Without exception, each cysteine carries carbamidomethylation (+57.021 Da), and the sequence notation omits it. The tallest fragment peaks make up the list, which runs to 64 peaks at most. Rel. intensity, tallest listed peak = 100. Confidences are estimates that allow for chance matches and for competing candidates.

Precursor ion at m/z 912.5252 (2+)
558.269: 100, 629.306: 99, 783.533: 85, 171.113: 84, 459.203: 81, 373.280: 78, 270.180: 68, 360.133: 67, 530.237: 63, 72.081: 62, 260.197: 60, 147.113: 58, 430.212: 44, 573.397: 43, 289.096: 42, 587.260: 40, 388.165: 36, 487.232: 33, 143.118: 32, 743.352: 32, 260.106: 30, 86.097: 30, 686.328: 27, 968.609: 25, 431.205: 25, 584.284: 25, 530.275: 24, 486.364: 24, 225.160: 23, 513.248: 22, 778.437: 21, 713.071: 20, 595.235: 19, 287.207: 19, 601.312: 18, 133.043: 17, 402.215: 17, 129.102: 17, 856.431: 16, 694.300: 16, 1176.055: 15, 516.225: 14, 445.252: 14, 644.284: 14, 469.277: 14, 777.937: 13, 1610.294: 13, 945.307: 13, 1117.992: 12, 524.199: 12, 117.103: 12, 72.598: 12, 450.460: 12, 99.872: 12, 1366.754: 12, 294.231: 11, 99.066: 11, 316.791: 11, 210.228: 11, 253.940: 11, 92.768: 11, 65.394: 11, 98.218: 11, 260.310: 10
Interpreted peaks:
558.269 → b6
629.306 → b7
783.533 → y7
171.113 → b2
373.280 → y3
270.180 → b3
360.133 → CGAA internal
72.081 → Imm-V
260.197 → y2
147.113 → y1
430.212 → b4
573.397 → y5
289.096 → CGA internal
388.165 → VCGA internal
487.232 → b5
143.118 → a2
743.352 → b9
260.106 → VC internal
86.097 → Imm-L/I
686.328 → b8
968.609 → y9
530.275 → a6
486.364 → y4
778.437 → y16++ isotope
601.312 → a7
133.043 → Imm-C(cam)
402.215 → a4
129.102 → y1-H2O
856.431 → b10
777.937 → y16++
Assignment: AVVCGAAGGIGQPLSLLLK
Certainty: near certain
Formula: C81H142N22O23S
Calculated monoisotopic mass: 1823.0339 Da
Precursor mass error: +1.1 ppm
Cleavages seen: 15 of 18
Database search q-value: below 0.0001
Source protein: malate dehydrogenase (CNAG_03266, J9VPV1)
Residues: 4-22
Organism: Cryptococcus neoformans

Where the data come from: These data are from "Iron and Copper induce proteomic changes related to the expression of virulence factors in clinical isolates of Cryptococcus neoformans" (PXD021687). Sampled organism(s): Cryptococcus neoformans VNI. The study asks how combined iron and copper exposure changes the cytoplasmic proteome of two clinical isolates of Cryptococcus neoformans var. grubii VNI with high and low pathogenicity. Each isolate was grown in minimal medium with or without 50 µM iron plus 500 µM copper, in four biological replicates, and the conditions were compared by label-free quantitative proteomics. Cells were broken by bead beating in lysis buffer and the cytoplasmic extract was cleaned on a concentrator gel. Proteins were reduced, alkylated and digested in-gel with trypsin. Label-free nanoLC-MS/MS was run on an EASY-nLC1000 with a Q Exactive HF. Enzyme: trypsin. MS/MS acquired on Q Exactive HF.